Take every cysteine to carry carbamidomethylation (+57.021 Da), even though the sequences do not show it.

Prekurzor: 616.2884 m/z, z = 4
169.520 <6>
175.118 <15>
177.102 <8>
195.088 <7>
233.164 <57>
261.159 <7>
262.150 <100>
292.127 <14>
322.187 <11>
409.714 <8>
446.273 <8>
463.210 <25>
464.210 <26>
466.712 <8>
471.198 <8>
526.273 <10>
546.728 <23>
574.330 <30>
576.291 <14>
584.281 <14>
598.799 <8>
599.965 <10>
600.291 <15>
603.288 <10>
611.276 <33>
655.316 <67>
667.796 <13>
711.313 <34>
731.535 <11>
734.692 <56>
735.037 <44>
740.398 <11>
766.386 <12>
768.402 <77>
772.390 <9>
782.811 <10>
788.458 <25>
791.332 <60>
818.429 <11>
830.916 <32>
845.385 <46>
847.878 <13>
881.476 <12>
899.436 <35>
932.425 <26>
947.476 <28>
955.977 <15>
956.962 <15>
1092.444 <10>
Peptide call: LAHGFEILCSK(+114.04)CSPHFSDSR
Reliability: 99%
Calculated mass: 2461.1267 Da; Error: -0.9 ppm; Bonds covered: 14 of 19; Stretches of unproven order: L1-H3, G4-F5, P14-H15, S17-D18
Labelled peaks:
m/z 175.118: y1
m/z 262.150: y2
m/z 464.210: y4
m/z 611.276: y5
m/z 845.385: y7
m/z 932.425: y8
m/z 466.712: y8 2+
m/z 1092.444: y9
m/z 546.728: y9 2+
m/z 667.796: y10 2+
m/z 711.313: y11 2+
m/z 791.332: y12 2+
m/z 847.878: y13 2+
m/z 322.187: b3
m/z 526.273: b5
m/z 655.316: b6
m/z 768.402: b7
m/z 881.476: b8
m/z 782.811: y12-NH3 2+
m/z 195.088: internal HG
m/z 471.198: internal HGFE
m/z 603.288: internal LCSK(+114.04)

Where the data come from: The sample derives from Mus musculus. Recorded for this sample: material: macrophages; treatment: lipopolysaccharide; extract: K-ε-GG ubiquitin remnant peptide enrichment. Enzymatic digestion was performed using trypsin. MS/MS on Q Exactive, fragmentation by HCD.